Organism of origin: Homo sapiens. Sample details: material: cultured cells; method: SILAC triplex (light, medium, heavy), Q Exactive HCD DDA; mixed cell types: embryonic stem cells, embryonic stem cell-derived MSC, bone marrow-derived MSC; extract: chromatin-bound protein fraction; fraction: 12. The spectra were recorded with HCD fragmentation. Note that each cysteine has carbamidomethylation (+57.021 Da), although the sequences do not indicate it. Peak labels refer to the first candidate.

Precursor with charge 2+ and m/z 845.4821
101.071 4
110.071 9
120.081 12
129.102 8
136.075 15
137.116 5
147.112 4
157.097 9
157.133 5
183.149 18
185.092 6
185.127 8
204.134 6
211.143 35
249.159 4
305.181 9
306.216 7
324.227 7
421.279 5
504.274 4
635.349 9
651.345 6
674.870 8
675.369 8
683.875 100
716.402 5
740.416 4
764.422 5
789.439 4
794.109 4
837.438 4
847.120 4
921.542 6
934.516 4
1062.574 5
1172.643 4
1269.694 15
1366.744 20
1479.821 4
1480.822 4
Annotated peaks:
y1 147.112
y2 204.134
y3 305.181
y5 504.274
y6 651.345
y7 764.422
y11 1172.643
y12 1269.694
y12 2+ 635.349
y13 1366.744
y13 2+ 683.875
y14 1479.821
y14 2+ 740.416
b2 211.143
b3 324.227
b4 421.279
y1-H2O 129.102
y13-H2O 2+ 674.870
y13-NH3 2+ 675.369
b3-H2O 306.216
a2 183.149
Imm-Q 101.071
Imm-H 110.071
Imm-F 120.081
y14 13C 1480.822
Assignment: IPLPPGTHLLFAQTGK
ID confidence: 99%
PTMs: none; Error: -6.9 ppm; Cleavages seen: 10 of 15